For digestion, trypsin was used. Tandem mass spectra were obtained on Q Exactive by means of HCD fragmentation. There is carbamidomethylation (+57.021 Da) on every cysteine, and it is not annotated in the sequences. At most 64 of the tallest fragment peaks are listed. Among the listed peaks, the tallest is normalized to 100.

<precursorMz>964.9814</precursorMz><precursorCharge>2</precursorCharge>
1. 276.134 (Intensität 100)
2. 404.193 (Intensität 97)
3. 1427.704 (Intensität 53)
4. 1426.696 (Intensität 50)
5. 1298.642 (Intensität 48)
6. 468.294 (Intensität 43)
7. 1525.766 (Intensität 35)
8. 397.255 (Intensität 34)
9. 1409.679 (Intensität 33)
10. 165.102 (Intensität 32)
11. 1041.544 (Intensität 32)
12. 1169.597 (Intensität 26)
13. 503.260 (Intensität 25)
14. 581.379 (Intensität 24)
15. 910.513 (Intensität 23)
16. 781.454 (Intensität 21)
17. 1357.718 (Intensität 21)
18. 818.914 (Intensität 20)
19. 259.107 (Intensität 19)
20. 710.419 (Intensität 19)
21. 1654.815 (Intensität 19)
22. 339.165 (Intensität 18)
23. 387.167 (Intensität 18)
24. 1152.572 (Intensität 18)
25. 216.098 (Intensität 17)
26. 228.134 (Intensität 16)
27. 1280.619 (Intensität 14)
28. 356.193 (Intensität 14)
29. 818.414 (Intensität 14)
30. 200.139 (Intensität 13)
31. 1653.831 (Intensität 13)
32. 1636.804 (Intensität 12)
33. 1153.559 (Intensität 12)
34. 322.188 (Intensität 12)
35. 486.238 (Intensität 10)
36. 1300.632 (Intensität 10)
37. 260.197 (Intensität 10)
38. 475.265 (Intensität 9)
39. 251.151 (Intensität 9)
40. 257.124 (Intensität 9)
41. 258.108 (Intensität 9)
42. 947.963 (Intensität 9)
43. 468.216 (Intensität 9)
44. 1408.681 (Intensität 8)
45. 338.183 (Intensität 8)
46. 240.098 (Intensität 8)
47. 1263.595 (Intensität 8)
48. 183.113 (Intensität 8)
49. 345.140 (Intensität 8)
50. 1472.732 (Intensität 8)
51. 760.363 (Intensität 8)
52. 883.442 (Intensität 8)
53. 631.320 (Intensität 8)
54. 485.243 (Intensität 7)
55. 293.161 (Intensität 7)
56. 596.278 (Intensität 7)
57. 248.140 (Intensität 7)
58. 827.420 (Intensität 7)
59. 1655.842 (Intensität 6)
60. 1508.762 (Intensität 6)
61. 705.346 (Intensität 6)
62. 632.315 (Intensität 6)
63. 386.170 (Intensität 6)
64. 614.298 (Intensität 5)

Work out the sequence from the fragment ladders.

Precursor m/z 964.9814, charge 2+, neutral mass 1927.948 Da.

y ions in order from the C-terminus, measured from water plus a proton (19.018):
y2 260.197: +241.179 = a gap that fits K + L/I (order open)
y3 397.255: +137.058 = H
y4 468.294: +71.039 = A
y5 581.379: +113.085 = L/I
y6 710.419: +129.040 = E
y7 781.454: +71.035 = A
y9 1041.544: +260.090 = a gap that fits E + M (order open)
y10 1169.597: +128.053 = Q
y11 1298.642: +129.045 = E
y12 1426.696: +128.054 = Q
y13 1525.766: +99.070 = V
y14 1653.831: +128.065 = Q
The whole peptide (MH+) lies 275.12 above the last y ion, matching a gap that fits F + Q, or K + M(+15.99) (order open)

For the b series, read from the N-terminus and start from a proton (1.007):
b2 276.134: +275.127 = a gap that fits F + Q, or K + M(+15.99) (order open)
b3 404.193: +128.059 = Q
b4 503.260: +99.067 = V
b5 631.320: +128.060 = Q
b6 760.363: +129.043 = E

Reading, N- to C-terminus: [gap 275.127]QVQEQ[gap 260.090]AELAH[gap 241.179] (unresolved stretches are given as masses). I and L are not distinguished.

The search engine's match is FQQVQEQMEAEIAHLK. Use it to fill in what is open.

FQ weighs 275.127, for the gap of 275.127.
ME weighs 260.083, for the gap of 260.090.
LK weighs 241.179, for the gap of 241.179.
Calculated mass 1927.946 Da; observed 1927.948 Da.

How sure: very high
Annotated peaks:
260.197  y2
397.255  y3
468.294  y4
581.379  y5
710.419  y6
781.454  y7
1041.544  y9
1169.597  y10
1298.642  y11
1426.696  y12
1525.766  y13
1653.831  y14
827.420  y14^2
276.134  b2
404.193  b3
503.260  b4
631.320  b5
760.363  b6
1152.572  y10-NH3
1280.619  y11-H2O
1408.681  y12-H2O
1409.679  y12-NH3
705.346  y12-NH3^2
1636.804  y14-NH3
818.414  y14-H2O^2
259.107  b2-NH3
387.167  b3-NH3
486.238  b4-NH3
614.298  b5-NH3
248.140  a2
475.265  a4
200.139  internal-QV-CO
228.134  internal-QV
240.098  internal-QE-H2O
251.151  internal-HL
257.124  internal-QQ
258.108  internal-QE
322.188  internal-IAH
356.193  internal-QQV
386.170  internal-QEQ
818.914  y14-H2O^2 isotope
1427.704  y12 isotope